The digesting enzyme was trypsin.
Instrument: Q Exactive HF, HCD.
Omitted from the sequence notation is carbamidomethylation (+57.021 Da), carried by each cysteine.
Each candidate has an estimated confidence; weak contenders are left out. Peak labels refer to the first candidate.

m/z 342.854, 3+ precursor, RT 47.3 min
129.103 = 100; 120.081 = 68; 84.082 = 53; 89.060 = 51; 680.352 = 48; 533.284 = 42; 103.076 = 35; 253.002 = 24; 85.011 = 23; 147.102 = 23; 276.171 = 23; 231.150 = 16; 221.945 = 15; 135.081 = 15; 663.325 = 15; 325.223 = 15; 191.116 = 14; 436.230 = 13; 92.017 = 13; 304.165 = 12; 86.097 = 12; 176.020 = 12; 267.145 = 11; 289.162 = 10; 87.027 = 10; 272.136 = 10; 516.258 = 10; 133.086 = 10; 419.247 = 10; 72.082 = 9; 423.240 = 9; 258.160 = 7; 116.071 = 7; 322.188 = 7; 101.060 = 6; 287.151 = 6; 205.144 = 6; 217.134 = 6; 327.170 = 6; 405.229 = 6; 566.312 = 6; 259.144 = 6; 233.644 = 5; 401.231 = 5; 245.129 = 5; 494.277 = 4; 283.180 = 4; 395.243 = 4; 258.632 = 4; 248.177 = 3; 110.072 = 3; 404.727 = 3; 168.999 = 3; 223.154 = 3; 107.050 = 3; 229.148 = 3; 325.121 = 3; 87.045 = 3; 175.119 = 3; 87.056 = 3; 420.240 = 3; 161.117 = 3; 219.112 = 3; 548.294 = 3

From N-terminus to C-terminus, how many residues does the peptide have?
The peptide is 8 residues long.

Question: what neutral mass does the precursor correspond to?
1025.540 Da, i.e. (m/z − 1.00728) × 3.

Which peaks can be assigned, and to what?
289.162 (y2+ +RN), 436.230 (y3+ +F), 533.284 (y4+ +P), 267.145 (y4++), 680.352 (y5+ +F), 404.727 (y6++ +K), 219.112 (b2+ +AF), 494.277 (b4+ +KF), 272.136 (y2-NH3+), 516.258 (y4-NH3+), 258.632 (y4-NH3++), 663.325 (y5-NH3+), 191.116 (a2+), 401.231 (int(PFR)), 423.240 (int(FKF)), 84.082 (immonium K-NH3), 87.056 (immonium N), 120.081 (immonium F)

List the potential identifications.
AFKFPFRN
Chance of being right: 99%

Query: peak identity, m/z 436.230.
m/z 436.230, ion y3+, the last 3 residues (FRN), charge 1+.

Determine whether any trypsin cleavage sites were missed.
Yes, 2; the enzyme did not cut after K3 and R7.

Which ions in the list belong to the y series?
y2, y3, y4, y5 and y6.

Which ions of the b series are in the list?
b2 and b4.